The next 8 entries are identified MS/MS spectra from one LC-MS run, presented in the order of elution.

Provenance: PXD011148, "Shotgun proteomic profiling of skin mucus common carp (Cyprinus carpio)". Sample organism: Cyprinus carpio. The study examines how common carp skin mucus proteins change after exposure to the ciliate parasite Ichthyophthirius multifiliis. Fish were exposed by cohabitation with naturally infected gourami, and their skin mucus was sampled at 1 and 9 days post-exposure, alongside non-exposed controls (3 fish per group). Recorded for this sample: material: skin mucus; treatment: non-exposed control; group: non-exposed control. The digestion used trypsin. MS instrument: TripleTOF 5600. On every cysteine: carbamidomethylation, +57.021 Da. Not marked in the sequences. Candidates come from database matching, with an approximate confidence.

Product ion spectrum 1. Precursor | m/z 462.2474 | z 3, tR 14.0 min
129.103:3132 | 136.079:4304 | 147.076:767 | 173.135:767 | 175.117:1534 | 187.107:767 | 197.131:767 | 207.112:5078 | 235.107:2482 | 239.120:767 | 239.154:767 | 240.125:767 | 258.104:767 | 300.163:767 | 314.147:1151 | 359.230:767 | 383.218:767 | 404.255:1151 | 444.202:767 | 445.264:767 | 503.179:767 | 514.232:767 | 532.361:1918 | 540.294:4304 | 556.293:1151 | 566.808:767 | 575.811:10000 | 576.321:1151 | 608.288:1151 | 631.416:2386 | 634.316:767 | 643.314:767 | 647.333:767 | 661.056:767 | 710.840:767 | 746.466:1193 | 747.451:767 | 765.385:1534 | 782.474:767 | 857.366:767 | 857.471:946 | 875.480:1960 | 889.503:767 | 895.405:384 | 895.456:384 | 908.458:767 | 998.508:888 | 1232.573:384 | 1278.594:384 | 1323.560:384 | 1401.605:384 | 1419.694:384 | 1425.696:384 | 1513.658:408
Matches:
- AYAGFEDVKTKR [firm]
Identified fragments:
129.103:3132 = unknown | 136.079:4304 = Imm-Y | 147.076:767 = unknown | 173.135:767 = unknown | 175.117:1534 = y1 | 187.107:767 = unknown | 197.131:767 = unknown | 207.112:5078 = a2 | 235.107:2482 = b2 | 239.120:767 = unknown | 239.154:767 = unknown | 240.125:767 = unknown | 258.104:767 = unknown | 300.163:767 = unknown | 314.147:1151 = unknown | 359.230:767 = unknown | 383.218:767 = unknown | 404.255:1151 = y3 | 444.202:767 = unknown | 445.264:767 = unknown | 503.179:767 = unknown | 514.232:767 = unknown | 532.361:1918 = y4 | 540.294:4304 = y9^2 | 556.293:1151 = unknown | 566.808:767 = y10-H2O^2 | 575.811:10000 = y10^2 | 576.321:1151 = unknown | 608.288:1151 = unknown | 631.416:2386 = y5 | 634.316:767 = unknown | 643.314:767 = unknown | 647.333:767 = unknown | 661.056:767 = unknown | 710.840:767 = unknown | 746.466:1193 = y6 | 747.451:767 = unknown | 765.385:1534 = unknown | 782.474:767 = unknown | 857.366:767 = unknown | 857.471:946 = y7-H2O | 875.480:1960 = y7 | 889.503:767 = unknown | 895.405:384 = unknown | 895.456:384 = unknown | 908.458:767 = unknown | 998.508:888 = unknown | 1232.573:384 = unknown | 1278.594:384 = unknown | 1323.560:384 = unknown | 1401.605:384 = unknown | 1419.694:384 = unknown | 1425.696:384 = unknown | 1513.658:408 = unknown

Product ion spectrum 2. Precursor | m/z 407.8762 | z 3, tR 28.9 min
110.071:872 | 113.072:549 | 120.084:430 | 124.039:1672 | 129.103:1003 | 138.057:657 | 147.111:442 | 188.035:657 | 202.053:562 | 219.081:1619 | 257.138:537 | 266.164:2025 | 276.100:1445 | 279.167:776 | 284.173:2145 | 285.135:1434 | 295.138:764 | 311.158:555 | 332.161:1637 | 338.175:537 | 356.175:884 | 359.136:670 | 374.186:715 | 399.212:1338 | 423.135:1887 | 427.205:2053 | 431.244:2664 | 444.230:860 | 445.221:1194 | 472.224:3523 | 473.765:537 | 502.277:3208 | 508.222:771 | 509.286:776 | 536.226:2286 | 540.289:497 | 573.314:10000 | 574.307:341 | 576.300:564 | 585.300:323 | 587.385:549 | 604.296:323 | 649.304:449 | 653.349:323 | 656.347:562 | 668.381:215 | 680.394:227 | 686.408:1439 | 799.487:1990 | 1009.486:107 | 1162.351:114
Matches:
- GM[Oxidation]AM[Oxidation]LIAAFHK [firm]
Identified fragments:
110.071:872 = Imm-H | 113.072:549 = unknown | 120.084:430 = unknown | 124.039:1672 = unknown | 129.103:1003 = y1-H2O | 138.057:657 = unknown | 147.111:442 = y1 | 188.035:657 = unknown | 202.053:562 = unknown | 219.081:1619 = int(M[Oxidation]A) | 257.138:537 = unknown | 266.164:2025 = y2-H2O | 276.100:1445 = b3 | 279.167:776 = unknown | 284.173:2145 = y2 | 285.135:1434 = int(FH) | 295.138:764 = unknown | 311.158:555 = unknown | 332.161:1637 = unknown | 338.175:537 = unknown | 356.175:884 = int(AFH) | 359.136:670 = unknown | 374.186:715 = unknown | 399.212:1338 = unknown | 423.135:1887 = b4 | 427.205:2053 = unknown | 431.244:2664 = y3 | 444.230:860 = unknown | 445.221:1194 = unknown | 472.224:3523 = b5-CH4SO | 473.765:537 = y8^2 | 502.277:3208 = y4 | 508.222:771 = unknown | 509.286:776 = y9^2 | 536.226:2286 = b5 | 540.289:497 = unknown | 573.314:10000 = y5 | 574.307:341 = unknown | 576.300:564 = unknown | 585.300:323 = unknown | 587.385:549 = unknown | 604.296:323 = unknown | 649.304:449 = b6 | 653.349:323 = unknown | 656.347:562 = b7-CH4SO | 668.381:215 = unknown | 680.394:227 = unknown | 686.408:1439 = y6 | 799.487:1990 = y7 | 1009.486:107 = unknown | 1162.351:114 = unknown

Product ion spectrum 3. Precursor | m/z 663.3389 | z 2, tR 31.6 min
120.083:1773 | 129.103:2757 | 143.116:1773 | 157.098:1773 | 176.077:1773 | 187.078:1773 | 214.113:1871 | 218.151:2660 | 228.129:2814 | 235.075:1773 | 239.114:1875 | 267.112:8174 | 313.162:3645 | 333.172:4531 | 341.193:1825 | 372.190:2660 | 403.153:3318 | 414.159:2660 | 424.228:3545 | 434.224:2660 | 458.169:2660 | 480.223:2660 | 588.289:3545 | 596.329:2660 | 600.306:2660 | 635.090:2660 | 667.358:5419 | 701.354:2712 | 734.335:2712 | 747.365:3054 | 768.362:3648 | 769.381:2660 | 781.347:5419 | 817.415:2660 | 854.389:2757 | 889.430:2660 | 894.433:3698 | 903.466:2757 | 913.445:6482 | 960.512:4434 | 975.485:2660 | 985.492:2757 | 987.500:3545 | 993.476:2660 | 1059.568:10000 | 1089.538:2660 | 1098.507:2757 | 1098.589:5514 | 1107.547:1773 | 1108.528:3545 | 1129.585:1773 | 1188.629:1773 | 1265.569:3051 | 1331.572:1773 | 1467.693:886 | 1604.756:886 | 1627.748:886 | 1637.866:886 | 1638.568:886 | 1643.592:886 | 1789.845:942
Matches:
- HEVNVSDLVDAK [firm]
Identified fragments:
120.083:1773 = unknown | 129.103:2757 = y1-H2O | 143.116:1773 = unknown | 157.098:1773 = unknown | 176.077:1773 = unknown | 187.078:1773 = unknown | 214.113:1871 = unknown | 218.151:2660 = y2 | 228.129:2814 = unknown | 235.075:1773 = unknown | 239.114:1875 = a2 | 267.112:8174 = b2 | 313.162:3645 = unknown | 333.172:4531 = y3 | 341.193:1825 = unknown | 372.190:2660 = unknown | 403.153:3318 = unknown | 414.159:2660 = unknown | 424.228:3545 = unknown | 434.224:2660 = unknown | 458.169:2660 = unknown | 480.223:2660 = b4 | 588.289:3545 = unknown | 596.329:2660 = unknown | 600.306:2660 = unknown | 635.090:2660 = unknown | 667.358:5419 = unknown | 701.354:2712 = unknown | 734.335:2712 = unknown | 747.365:3054 = unknown | 768.362:3648 = unknown | 769.381:2660 = unknown | 781.347:5419 = b7 | 817.415:2660 = unknown | 854.389:2757 = unknown | 889.430:2660 = unknown | 894.433:3698 = b8 | 903.466:2757 = unknown | 913.445:6482 = unknown | 960.512:4434 = y9 | 975.485:2660 = b9-H2O | 985.492:2757 = unknown | 987.500:3545 = unknown | 993.476:2660 = unknown | 1059.568:10000 = y10 | 1089.538:2660 = unknown | 1098.507:2757 = unknown | 1098.589:5514 = unknown | 1107.547:1773 = unknown | 1108.528:3545 = b10 | 1129.585:1773 = unknown | 1188.629:1773 = y11 | 1265.569:3051 = unknown | 1331.572:1773 = unknown | 1467.693:886 = unknown | 1604.756:886 = unknown | 1627.748:886 = unknown | 1637.866:886 = unknown | 1638.568:886 = unknown | 1643.592:886 = unknown | 1789.845:942 = unknown

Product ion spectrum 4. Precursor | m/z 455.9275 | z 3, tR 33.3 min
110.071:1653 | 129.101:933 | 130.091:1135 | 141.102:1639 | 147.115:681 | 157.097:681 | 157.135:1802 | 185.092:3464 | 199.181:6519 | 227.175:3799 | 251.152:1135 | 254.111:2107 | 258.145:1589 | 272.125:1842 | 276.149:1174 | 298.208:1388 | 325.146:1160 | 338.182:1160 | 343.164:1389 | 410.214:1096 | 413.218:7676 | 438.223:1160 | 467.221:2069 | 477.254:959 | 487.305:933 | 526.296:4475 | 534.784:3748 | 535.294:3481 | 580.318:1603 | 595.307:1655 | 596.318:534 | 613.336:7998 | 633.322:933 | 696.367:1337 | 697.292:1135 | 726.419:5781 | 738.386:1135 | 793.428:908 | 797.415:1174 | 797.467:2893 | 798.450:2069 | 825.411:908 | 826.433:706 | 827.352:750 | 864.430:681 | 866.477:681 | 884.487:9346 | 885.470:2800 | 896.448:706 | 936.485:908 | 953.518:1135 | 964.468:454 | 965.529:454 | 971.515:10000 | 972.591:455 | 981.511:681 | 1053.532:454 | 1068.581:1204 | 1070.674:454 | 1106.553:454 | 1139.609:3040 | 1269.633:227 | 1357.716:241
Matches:
- LLAPSSALSIHEK [firm]
Identified fragments:
110.071:1653 = Imm-H | 129.101:933 = y1-H2O | 130.091:1135 = unknown | 141.102:1639 = unknown | 147.115:681 = y1 | 157.097:681 = int(PS-CO) | 157.135:1802 = unknown | 185.092:3464 = int(PS) | 199.181:6519 = a2 | 227.175:3799 = b2 | 251.152:1135 = int(IH) | 254.111:2107 = unknown | 258.145:1589 = y2-H2O | 272.125:1842 = int(PSS) | 276.149:1174 = unknown | 298.208:1388 = b3 | 325.146:1160 = unknown | 338.182:1160 = int(SIH) | 343.164:1389 = int(APSS) | 410.214:1096 = unknown | 413.218:7676 = y3 | 438.223:1160 = unknown | 467.221:2069 = unknown | 477.254:959 = y9-H2O^2 | 487.305:933 = unknown | 526.296:4475 = y4 | 534.784:3748 = y10^2 | 535.294:3481 = unknown | 580.318:1603 = unknown | 595.307:1655 = unknown | 596.318:534 = unknown | 613.336:7998 = y5 | 633.322:933 = unknown | 696.367:1337 = unknown | 697.292:1135 = unknown | 726.419:5781 = y6 | 738.386:1135 = unknown | 793.428:908 = unknown | 797.415:1174 = unknown | 797.467:2893 = y7 | 798.450:2069 = unknown | 825.411:908 = unknown | 826.433:706 = unknown | 827.352:750 = unknown | 864.430:681 = unknown | 866.477:681 = y8-H2O | 884.487:9346 = y8 | 885.470:2800 = unknown | 896.448:706 = unknown | 936.485:908 = unknown | 953.518:1135 = y9-H2O | 964.468:454 = unknown | 965.529:454 = unknown | 971.515:10000 = y9 | 972.591:455 = unknown | 981.511:681 = unknown | 1053.532:454 = unknown | 1068.581:1204 = y10 | 1070.674:454 = unknown | 1106.553:454 = unknown | 1139.609:3040 = y11 | 1269.633:227 = unknown | 1357.716:241 = unknown

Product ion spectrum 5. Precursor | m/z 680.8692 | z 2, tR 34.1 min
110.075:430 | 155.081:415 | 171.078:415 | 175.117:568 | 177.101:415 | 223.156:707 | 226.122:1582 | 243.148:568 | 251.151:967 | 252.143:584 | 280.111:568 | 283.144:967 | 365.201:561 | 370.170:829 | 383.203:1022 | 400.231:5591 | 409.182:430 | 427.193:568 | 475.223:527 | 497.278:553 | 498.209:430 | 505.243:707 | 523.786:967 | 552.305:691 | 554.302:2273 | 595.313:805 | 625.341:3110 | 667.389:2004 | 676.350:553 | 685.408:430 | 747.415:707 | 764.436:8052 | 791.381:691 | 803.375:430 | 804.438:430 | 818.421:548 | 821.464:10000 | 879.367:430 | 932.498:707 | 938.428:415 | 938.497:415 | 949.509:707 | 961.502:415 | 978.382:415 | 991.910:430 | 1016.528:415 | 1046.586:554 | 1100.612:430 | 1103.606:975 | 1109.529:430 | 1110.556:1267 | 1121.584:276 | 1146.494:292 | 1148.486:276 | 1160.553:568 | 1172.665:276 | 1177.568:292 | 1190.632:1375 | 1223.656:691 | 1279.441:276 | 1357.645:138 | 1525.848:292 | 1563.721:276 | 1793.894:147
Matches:
- GISGPQGPPGIPGAR [firm]
Identified fragments:
110.075:430 = unknown | 155.081:415 = int(GP) | 171.078:415 = unknown | 175.117:568 = y1 | 177.101:415 = unknown | 223.156:707 = unknown | 226.122:1582 = unknown | 243.148:568 = unknown | 251.151:967 = unknown | 252.143:584 = unknown | 280.111:568 = unknown | 283.144:967 = unknown | 365.201:561 = unknown | 370.170:829 = int(SGPQ) | 383.203:1022 = y4-NH3 | 400.231:5591 = y4 | 409.182:430 = unknown | 427.193:568 = unknown | 475.223:527 = unknown | 497.278:553 = unknown | 498.209:430 = unknown | 505.243:707 = unknown | 523.786:967 = y11^2 | 552.305:691 = y12^2 | 554.302:2273 = unknown | 595.313:805 = unknown | 625.341:3110 = unknown | 667.389:2004 = y7 | 676.350:553 = b8-H2O | 685.408:430 = unknown | 747.415:707 = y8-NH3 | 764.436:8052 = y8 | 791.381:691 = unknown | 803.375:430 = unknown | 804.438:430 = y9-NH3 | 818.421:548 = unknown | 821.464:10000 = y9 | 879.367:430 = unknown | 932.498:707 = y10-NH3 | 938.428:415 = unknown | 938.497:415 = unknown | 949.509:707 = y10 | 961.502:415 = b11 | 978.382:415 = unknown | 991.910:430 = unknown | 1016.528:415 = unknown | 1046.586:554 = y11 | 1100.612:430 = unknown | 1103.606:975 = y12 | 1109.529:430 = unknown | 1110.556:1267 = unknown | 1121.584:276 = unknown | 1146.494:292 = unknown | 1148.486:276 = unknown | 1160.553:568 = unknown | 1172.665:276 = unknown | 1177.568:292 = unknown | 1190.632:1375 = y13 | 1223.656:691 = unknown | 1279.441:276 = unknown | 1357.645:138 = unknown | 1525.848:292 = unknown | 1563.721:276 = unknown | 1793.894:147 = unknown

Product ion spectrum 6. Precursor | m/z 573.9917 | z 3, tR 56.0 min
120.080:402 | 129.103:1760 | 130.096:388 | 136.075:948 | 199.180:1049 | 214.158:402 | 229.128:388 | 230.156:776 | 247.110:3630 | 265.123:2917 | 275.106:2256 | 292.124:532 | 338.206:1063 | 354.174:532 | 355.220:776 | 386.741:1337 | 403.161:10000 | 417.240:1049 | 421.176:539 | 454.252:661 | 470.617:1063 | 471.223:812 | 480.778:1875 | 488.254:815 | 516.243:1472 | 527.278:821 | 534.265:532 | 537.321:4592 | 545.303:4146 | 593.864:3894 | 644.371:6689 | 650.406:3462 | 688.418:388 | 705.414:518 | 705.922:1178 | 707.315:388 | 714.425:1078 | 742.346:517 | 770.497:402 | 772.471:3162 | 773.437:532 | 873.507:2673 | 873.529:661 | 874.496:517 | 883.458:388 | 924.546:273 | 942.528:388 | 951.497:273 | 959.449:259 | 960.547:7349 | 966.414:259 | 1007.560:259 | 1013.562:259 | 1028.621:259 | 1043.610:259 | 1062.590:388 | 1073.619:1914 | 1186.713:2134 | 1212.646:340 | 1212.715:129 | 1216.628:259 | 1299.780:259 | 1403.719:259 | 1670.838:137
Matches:
- EYQLLLSTKVQLER [firm]
Identified fragments:
120.080:402 = unknown | 129.103:1760 = unknown | 130.096:388 = unknown | 136.075:948 = Imm-Y | 199.180:1049 = unknown | 214.158:402 = unknown | 229.128:388 = unknown | 230.156:776 = unknown | 247.110:3630 = unknown | 265.123:2917 = a2 | 275.106:2256 = b2-H2O | 292.124:532 = unknown | 338.206:1063 = unknown | 354.174:532 = unknown | 355.220:776 = unknown | 386.741:1337 = y6^2 | 403.161:10000 = b3-H2O | 417.240:1049 = y3 | 421.176:539 = b3 | 454.252:661 = unknown | 470.617:1063 = unknown | 471.223:812 = unknown | 480.778:1875 = y8^2 | 488.254:815 = unknown | 516.243:1472 = b4-H2O | 527.278:821 = unknown | 534.265:532 = b4 | 537.321:4592 = y9^2 | 545.303:4146 = y4 | 593.864:3894 = y10^2 | 644.371:6689 = y5 | 650.406:3462 = y11^2 | 688.418:388 = unknown | 705.414:518 = y12-H2O^2 | 705.922:1178 = y12-NH3^2 | 707.315:388 = unknown | 714.425:1078 = y12^2 | 742.346:517 = unknown | 770.497:402 = unknown | 772.471:3162 = y6 | 773.437:532 = b13^2 | 873.507:2673 = y7 | 873.529:661 = unknown | 874.496:517 = unknown | 883.458:388 = unknown | 924.546:273 = unknown | 942.528:388 = y8-H2O | 951.497:273 = unknown | 959.449:259 = unknown | 960.547:7349 = y8 | 966.414:259 = unknown | 1007.560:259 = unknown | 1013.562:259 = unknown | 1028.621:259 = unknown | 1043.610:259 = unknown | 1062.590:388 = unknown | 1073.619:1914 = y9 | 1186.713:2134 = y10 | 1212.646:340 = unknown | 1212.715:129 = unknown | 1216.628:259 = unknown | 1299.780:259 = y11 | 1403.719:259 = unknown | 1670.838:137 = unknown

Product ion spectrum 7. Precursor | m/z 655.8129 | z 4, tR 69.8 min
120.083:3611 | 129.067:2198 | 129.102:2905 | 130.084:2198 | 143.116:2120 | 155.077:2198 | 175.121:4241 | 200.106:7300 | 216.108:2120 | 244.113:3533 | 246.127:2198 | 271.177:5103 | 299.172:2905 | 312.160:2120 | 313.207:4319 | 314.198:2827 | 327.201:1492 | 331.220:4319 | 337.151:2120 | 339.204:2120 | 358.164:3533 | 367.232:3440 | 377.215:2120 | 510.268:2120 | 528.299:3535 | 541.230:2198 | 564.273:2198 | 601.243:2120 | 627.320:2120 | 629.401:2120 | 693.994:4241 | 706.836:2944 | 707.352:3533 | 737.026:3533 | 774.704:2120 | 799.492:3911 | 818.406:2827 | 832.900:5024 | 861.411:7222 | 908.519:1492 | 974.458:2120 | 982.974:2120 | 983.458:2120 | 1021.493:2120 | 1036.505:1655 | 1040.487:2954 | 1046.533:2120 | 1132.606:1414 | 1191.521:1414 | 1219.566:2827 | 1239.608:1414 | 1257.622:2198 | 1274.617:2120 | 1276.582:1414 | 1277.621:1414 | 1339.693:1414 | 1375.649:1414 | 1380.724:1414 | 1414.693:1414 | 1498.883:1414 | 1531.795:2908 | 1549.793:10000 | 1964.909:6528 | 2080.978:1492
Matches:
- AGAVLEDGWGDHGYAFGLMQVDRR [good]
Identified fragments:
120.083:3611 = Imm-F | 129.067:2198 = b2 | 129.102:2905 = unknown | 130.084:2198 = unknown | 143.116:2120 = unknown | 155.077:2198 = unknown | 175.121:4241 = y1 | 200.106:7300 = b3 | 216.108:2120 = unknown | 244.113:3533 = int(GW) | 246.127:2198 = unknown | 271.177:5103 = a4 | 299.172:2905 = b4 | 312.160:2120 = unknown | 313.207:4319 = unknown | 314.198:2827 = y2-NH3 | 327.201:1492 = unknown | 331.220:4319 = y2 | 337.151:2120 = unknown | 339.204:2120 = unknown | 358.164:3533 = int(LED) | 367.232:3440 = unknown | 377.215:2120 = unknown | 510.268:2120 = unknown | 528.299:3535 = y4-NH3 | 541.230:2198 = unknown | 564.273:2198 = unknown | 601.243:2120 = unknown | 627.320:2120 = unknown | 629.401:2120 = unknown | 693.994:4241 = y18^3 | 706.836:2944 = unknown | 707.352:3533 = unknown | 737.026:3533 = unknown | 774.704:2120 = y20^3 | 799.492:3911 = unknown | 818.406:2827 = unknown | 832.900:5024 = y14^2 | 861.411:7222 = y15^2 | 908.519:1492 = unknown | 974.458:2120 = b19^2 | 982.974:2120 = y17^2 | 983.458:2120 = unknown | 1021.493:2120 = unknown | 1036.505:1655 = unknown | 1040.487:2954 = y18^2 | 1046.533:2120 = unknown | 1132.606:1414 = unknown | 1191.521:1414 = unknown | 1219.566:2827 = unknown | 1239.608:1414 = unknown | 1257.622:2198 = unknown | 1274.617:2120 = unknown | 1276.582:1414 = unknown | 1277.621:1414 = unknown | 1339.693:1414 = unknown | 1375.649:1414 = unknown | 1380.724:1414 = unknown | 1414.693:1414 = unknown | 1498.883:1414 = unknown | 1531.795:2908 = y13-H2O | 1549.793:10000 = y13 | 1964.909:6528 = y17 | 2080.978:1492 = unknown

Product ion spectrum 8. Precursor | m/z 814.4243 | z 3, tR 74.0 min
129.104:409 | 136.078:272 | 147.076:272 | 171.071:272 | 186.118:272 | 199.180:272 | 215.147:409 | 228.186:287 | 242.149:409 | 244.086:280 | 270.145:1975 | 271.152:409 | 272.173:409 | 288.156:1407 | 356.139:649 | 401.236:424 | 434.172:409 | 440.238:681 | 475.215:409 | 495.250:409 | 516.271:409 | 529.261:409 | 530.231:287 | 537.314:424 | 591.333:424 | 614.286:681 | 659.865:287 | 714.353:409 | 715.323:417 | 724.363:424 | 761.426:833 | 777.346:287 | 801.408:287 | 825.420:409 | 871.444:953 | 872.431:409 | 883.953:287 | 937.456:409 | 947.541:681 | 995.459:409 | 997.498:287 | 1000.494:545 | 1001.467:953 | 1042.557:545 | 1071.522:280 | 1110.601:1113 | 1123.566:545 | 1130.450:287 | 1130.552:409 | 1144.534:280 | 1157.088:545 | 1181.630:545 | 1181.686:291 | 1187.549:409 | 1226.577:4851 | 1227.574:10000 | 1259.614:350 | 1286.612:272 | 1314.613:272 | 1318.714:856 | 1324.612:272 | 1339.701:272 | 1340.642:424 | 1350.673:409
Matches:
- KNDFGIVYWHAYSVTGLETIK [good]
Identified fragments:
129.104:409 = y1-H2O | 136.078:272 = Imm-Y | 147.076:272 = unknown | 171.071:272 = unknown | 186.118:272 = unknown | 199.180:272 = unknown | 215.147:409 = a2 | 228.186:287 = unknown | 242.149:409 = unknown | 244.086:280 = unknown | 270.145:1975 = unknown | 271.152:409 = unknown | 272.173:409 = unknown | 288.156:1407 = unknown | 356.139:649 = unknown | 401.236:424 = unknown | 434.172:409 = unknown | 440.238:681 = unknown | 475.215:409 = unknown | 495.250:409 = unknown | 516.271:409 = unknown | 529.261:409 = unknown | 530.231:287 = unknown | 537.314:424 = unknown | 591.333:424 = y11^2 | 614.286:681 = unknown | 659.865:287 = y12^2 | 714.353:409 = unknown | 715.323:417 = unknown | 724.363:424 = unknown | 761.426:833 = y7 | 777.346:287 = unknown | 801.408:287 = unknown | 825.420:409 = y14-H2O^2 | 871.444:953 = unknown | 872.431:409 = unknown | 883.953:287 = y15^2 | 937.456:409 = unknown | 947.541:681 = y9 | 995.459:409 = unknown | 997.498:287 = unknown | 1000.494:545 = unknown | 1001.467:953 = unknown | 1042.557:545 = y18^2 | 1071.522:280 = unknown | 1110.601:1113 = y10 | 1123.566:545 = b9 | 1130.450:287 = unknown | 1130.552:409 = unknown | 1144.534:280 = unknown | 1157.088:545 = y20^2 | 1181.630:545 = y11 | 1181.686:291 = unknown | 1187.549:409 = unknown | 1226.577:4851 = unknown | 1227.574:10000 = unknown | 1259.614:350 = unknown | 1286.612:272 = unknown | 1314.613:272 = b11-NH3 | 1318.714:856 = y12 | 1324.612:272 = unknown | 1339.701:272 = unknown | 1340.642:424 = unknown | 1350.673:409 = unknown